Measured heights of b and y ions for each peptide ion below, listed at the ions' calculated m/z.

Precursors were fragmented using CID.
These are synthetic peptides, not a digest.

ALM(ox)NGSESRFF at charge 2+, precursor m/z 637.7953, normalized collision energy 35
(185.128 2%) (b2)
(313.155 25%) (y2)
(332.164 8%) (b3)
(343.169 2%) (y5^2)
(446.207 8%) (b4)
(469.256 19%) (y3)
(472.217 5%) (y8^2)
(481.722 25%) (b9^2)
(503.228 9%) (b5)
(545.735 100%) (y9^2)
(555.256 67%) (b10^2)
(556.288 56%) (y4)
(590.260 6%) (b6)
(602.277 17%) (y10^2)
(685.330 26%) (y5)
(719.303 7%) (b7)
(772.362 22%) (y6)
(806.335 2%) (b8)
(829.384 27%) (y7)
(943.427 44%) (y8)
(962.436 38%) (b9)
(1090.462 12%) (y9)
(1109.504 5%) (b10)

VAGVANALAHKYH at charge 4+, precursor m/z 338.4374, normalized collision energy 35
(149.750 2%) (y3^3)
(156.077 1%) (y1)
(171.113 9%) (b2)
(228.134 3%) (b3)
(280.489 7%) (y7^3)
(292.651 10%) (y4^2)
(319.140 26%) (y2)
(327.203 30%) (b4)
(328.169 100%) (y5^2)
(375.205 1%) (y10^3)
(384.711 55%) (y6^2)
(394.212 22%) (y11^3)
(398.240 14%) (b5)
(399.224 5%) (b12^3)
(417.891 18%) (y12^3)
(420.230 77%) (y7^2)
(477.251 38%) (y8^2)
(512.283 17%) (b6)
(583.320 2%) (b7)

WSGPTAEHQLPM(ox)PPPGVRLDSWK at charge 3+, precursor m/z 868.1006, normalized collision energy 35
(274.119 2%) (b2)
(333.192 4%) (y2)
(420.224 27%) (y3)
(529.241 12%) (b5)
(554.265 2%) (b10^2)
(577.819 22%) (y10^2)
(600.278 6%) (b6)
(602.791 4%) (b11^2)
(626.346 96%) (y11^2)
(648.335 2%) (y5)
(676.309 14%) (b12^2)
(699.864 4%) (y12^2)
(724.835 4%) (b13^2)
(729.320 6%) (b7)
(748.390 100%) (y13^2)
(773.361 10%) (b14^2)
(804.436 29%) (y6)
(821.888 4%) (b15^2)
(850.398 41%) (b16^2)
(899.933 4%) (b17^2)
(903.505 4%) (y7)
(937.491 47%) (y16^2)
(960.526 8%) (y8)
(977.983 10%) (b18^2)
(994.438 18%) (b9)
(1002.012 31%) (y17^2)
(1034.525 4%) (b19^2)
(1037.531 20%) (y18^2)
(1057.579 24%) (y9)
(1088.054 8%) (y19^2)
(1092.039 49%) (b20^2)
(1107.522 61%) (b10)
(1135.555 10%) (b21^2)
(1136.581 33%) (y20^2)
(1154.632 26%) (y10)
(1165.092 76%) (y21^2)
(1204.575 6%) (b11)
(1208.608 35%) (y22^2)
(1228.594 27%) (b22^2)
(1251.684 69%) (y11)
(1351.610 37%) (b12)
(1495.773 8%) (y13)

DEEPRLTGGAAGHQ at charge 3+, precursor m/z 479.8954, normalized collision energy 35
(147.076 9%) (y1)
(245.077 18%) (b2)
(270.630 2%) (y6^2)
(284.135 2%) (y2)
(299.141 3%) (y7^2)
(341.157 8%) (y3)
(349.664 3%) (y8^2)
(370.682 5%) (b6^2)
(374.119 14%) (b3)
(406.206 5%) (y9^2)
(412.194 11%) (y4)
(421.206 14%) (b7^2)
(449.717 20%) (b8^2)
(471.172 38%) (b4)
(513.746 11%) (b10^2)
(532.783 100%) (y11^2)
(540.253 8%) (y6)
(549.265 9%) (b11^2)
(577.775 5%) (b12^2)
(597.274 57%) (y7)
(627.273 3%) (b5)
(646.305 66%) (b13^2)
(661.826 5%) (y13^2)
(698.322 3%) (y8)
(740.357 3%) (b6)
(811.406 3%) (y9)
(841.405 2%) (b7)

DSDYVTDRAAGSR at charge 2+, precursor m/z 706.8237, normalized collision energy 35
(309.178 19%) (y6^2)
(318.093 2%) (b3)
(390.210 1%) (y4)
(461.247 5%) (y5)
(481.157 2%) (b4)
(548.281 100%) (y10^2)
(580.225 2%) (b5)
(605.794 4%) (y11^2)
(617.348 10%) (y6)
(649.310 65%) (y12^2)
(796.300 1%) (b7)
(952.401 2%) (b8)
(1094.475 2%) (b10)
(1238.528 2%) (b12)

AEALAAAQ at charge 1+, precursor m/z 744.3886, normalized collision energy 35
(272.124 3%) (b3)
(289.151 1%) (y3)
(360.188 5%) (y4)
(385.208 2%) (b4)
(456.245 18%) (b5)
(473.272 5%) (y5)
(527.282 58%) (b6)
(544.309 7%) (y6)
(598.320 100%) (b7)

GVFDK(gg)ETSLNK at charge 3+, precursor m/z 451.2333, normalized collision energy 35
(157.097 9%) (b2)
(261.156 1%) (y2)
(281.663 3%) (y5^2)
(304.166 2%) (b3)
(331.169 1%) (b5^2)
(374.240 4%) (y3)
(395.690 5%) (b6^2)
(419.193 2%) (b4)
(461.272 7%) (y4)
(467.254 3%) (y7^2)
(489.730 2%) (b8^2)
(524.767 5%) (y8^2)
(562.320 30%) (y5)
(598.301 100%) (y9^2)
(603.293 1%) (b10^2)
(691.362 1%) (y6)
(790.373 1%) (b6)

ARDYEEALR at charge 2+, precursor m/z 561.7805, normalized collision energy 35
(175.119 20%) (y1)
(228.146 14%) (b2)
(244.645 2%) (y4^2)
(288.203 6%) (y2)
(309.166 3%) (y5^2)
(343.172 30%) (b3)
(359.240 64%) (y3)
(382.664 3%) (b6^2)
(390.698 2%) (y6^2)
(418.183 5%) (b7^2)
(448.211 11%) (y7^2)
(474.725 9%) (b8^2)
(488.283 100%) (y4)
(506.236 14%) (b4)
(526.262 24%) (y8^2)
(617.325 23%) (y5)
(635.278 52%) (b5)
(764.321 77%) (b6)
(780.389 72%) (y6)
(835.358 56%) (b7)
(895.416 81%) (y7)
(948.442 67%) (b8)